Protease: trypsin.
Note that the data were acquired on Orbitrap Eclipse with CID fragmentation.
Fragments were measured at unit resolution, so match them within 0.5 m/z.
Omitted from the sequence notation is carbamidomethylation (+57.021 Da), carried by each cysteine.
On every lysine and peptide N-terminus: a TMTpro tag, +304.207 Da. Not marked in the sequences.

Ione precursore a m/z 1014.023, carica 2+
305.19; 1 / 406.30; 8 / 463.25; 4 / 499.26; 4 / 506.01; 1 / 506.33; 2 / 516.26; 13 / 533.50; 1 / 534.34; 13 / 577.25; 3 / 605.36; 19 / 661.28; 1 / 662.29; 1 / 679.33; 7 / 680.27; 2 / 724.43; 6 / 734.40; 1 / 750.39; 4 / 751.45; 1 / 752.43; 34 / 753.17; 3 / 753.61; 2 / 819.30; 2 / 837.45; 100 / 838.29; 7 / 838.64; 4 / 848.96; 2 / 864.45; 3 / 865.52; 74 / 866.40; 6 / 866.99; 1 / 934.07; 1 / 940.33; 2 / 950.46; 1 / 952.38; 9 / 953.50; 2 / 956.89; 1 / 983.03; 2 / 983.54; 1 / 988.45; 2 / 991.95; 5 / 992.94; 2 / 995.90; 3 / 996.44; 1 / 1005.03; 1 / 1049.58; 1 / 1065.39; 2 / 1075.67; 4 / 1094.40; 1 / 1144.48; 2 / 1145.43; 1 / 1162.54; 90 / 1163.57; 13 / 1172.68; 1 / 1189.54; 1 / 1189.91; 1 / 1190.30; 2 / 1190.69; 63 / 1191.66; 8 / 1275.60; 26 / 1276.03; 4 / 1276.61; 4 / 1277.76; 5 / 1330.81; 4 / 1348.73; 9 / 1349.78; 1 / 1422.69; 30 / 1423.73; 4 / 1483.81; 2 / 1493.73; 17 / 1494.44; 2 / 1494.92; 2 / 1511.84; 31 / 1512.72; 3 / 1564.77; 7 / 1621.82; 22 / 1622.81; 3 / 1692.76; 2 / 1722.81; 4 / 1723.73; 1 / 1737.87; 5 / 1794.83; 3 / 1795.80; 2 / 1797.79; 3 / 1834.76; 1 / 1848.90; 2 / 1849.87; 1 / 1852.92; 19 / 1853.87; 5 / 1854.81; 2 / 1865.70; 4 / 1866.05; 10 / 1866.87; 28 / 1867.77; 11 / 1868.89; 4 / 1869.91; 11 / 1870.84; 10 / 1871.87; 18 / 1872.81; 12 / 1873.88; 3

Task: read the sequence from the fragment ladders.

Precursor m/z 1014.023 at 2+ works out to 2026.031 Da neutral mass.

The y ions, taken from the C-terminus, build up from water plus a proton (19.018):
y? 516.26: +497.24 = a gap, not read here
y? 679.33: +163.07 = Y
y? 750.39: +71.06 = A
y? 837.45: +87.06 = S
y? 952.38: +114.93 = D
y? 1065.39: +113.01 = L/I
y? 1162.54: +97.15 = P
y? 1275.60: +113.06 = L/I
y? 1422.69: +147.09 = F
y? 1493.73: +71.04 = A
y? 1564.77: +71.04 = A
y? 1621.82: +57.05 = G
From the last y ion to the whole peptide (MH+): 405.22 = T with the terminal +304.21

b ladder (N-terminus first), start = proton (1.007):
b1 406.30: +405.29 = T with the terminal +304.21
b2 463.25: +56.95 = G
b3 534.34: +71.09 = A
b4 605.36: +71.02 = A
b5 752.43: +147.07 = F
b6 865.52: +113.09 = L/I
b8 1075.67: +210.15 = maybe L/I + P; order not shown
b9 1190.69: +115.02 = D
b10 1277.76: +87.07 = S
b11 1348.73: +70.97 = A
b12 1511.84: +163.11 = Y
b14 1737.87: +226.03 = maybe E + P, or L/I + L/I; order not shown
b15 1852.92: +115.05 = D
Last b ion to MH+ minus water: 156.11 = R

Combined: TGAAFLPLDSAY[226.03]DR. These steps give only the mass of each gap. I and L are not distinguished.

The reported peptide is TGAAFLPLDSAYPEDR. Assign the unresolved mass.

226.03 = PE (calculated 226.095)
Its calculated mass is 2026.033 Da, and the precursor gives 2026.031.

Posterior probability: 99%
Peak assignments: b1 at 406.30 | b2 at 463.25 | y4-NH3 at 499.26 | y4 at 516.26 | b3 at 534.34 | b4 at 605.36 | y5 at 679.33 | y5 iso1 at 680.27 | a5 at 724.43 | y6 at 750.39 | y6 iso1 at 751.45 | b5 at 752.43 | y7-H2O at 819.30 | y7 at 837.45 | y7 iso1 at 838.29 | b6 at 865.52 | b6 iso1 at 866.40 | y8 at 952.38 | y8 iso1 at 953.50 | y9 at 1065.39 | b8 at 1075.67 | y10-H2O at 1144.48 | y10 at 1162.54 | y10 iso1 at 1163.57 | b9-H2O at 1172.68 | b9 at 1190.69 | b9 iso1 at 1191.66 | y11 at 1275.60 | b10 at 1277.76 | b11-H2O at 1330.81 | b11 at 1348.73 | b11 iso1 at 1349.78 | y12 at 1422.69 | y12 iso1 at 1423.73 | a12 at 1483.81 | y13 at 1493.73 | b12 at 1511.84 | b12 iso1 at 1512.72 | y14 at 1564.77 | y15 at 1621.82 | y15 iso1 at 1622.81 | b14 at 1737.87 | b15 at 1852.92 | b15 iso1 at 1853.87